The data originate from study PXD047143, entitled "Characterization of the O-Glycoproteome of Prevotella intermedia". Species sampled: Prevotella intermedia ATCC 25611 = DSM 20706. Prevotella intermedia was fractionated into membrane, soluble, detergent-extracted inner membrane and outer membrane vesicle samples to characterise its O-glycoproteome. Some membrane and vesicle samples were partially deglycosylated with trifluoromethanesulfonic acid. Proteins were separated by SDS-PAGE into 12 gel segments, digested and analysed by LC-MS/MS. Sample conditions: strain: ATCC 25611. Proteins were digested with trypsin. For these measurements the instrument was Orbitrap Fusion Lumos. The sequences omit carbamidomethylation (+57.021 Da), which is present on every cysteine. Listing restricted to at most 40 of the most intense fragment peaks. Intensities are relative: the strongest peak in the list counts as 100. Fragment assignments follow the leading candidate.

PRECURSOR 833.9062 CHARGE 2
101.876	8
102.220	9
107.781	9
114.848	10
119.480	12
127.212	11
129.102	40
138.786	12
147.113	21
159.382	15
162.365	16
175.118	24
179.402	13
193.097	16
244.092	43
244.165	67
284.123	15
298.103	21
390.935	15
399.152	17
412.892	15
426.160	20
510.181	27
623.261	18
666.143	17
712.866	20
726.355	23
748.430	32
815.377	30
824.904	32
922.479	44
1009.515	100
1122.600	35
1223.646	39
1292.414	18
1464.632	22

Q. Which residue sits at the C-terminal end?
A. It is lysine (K).

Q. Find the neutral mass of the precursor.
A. That works out to 1665.798 Da: (m/z − 1.00728) × 2.

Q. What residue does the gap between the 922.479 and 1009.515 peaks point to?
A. gap=87.036; residue=serine (S); residue mass=87.032

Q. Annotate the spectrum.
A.
mz,ion
1009.52,y9
244.17,y2
922.48,y8
244.09,b2
129.10,y1-18
1223.65,y11
1122.60,y10
824.90,precursor-18^2
147.11,y1
298.10,b3-17
426.16,b4-18

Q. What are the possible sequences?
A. QDAETISCTFAAKPK 0.99

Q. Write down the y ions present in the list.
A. y1, y2, y8, y9, y10 and y11.

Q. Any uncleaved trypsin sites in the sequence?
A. No missed cleavages.

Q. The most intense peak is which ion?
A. The signal at m/z 1009.515 is annotated y9: the last 9 residues (SCTFAAKPK), charge 1+.

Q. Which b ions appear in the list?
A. b2.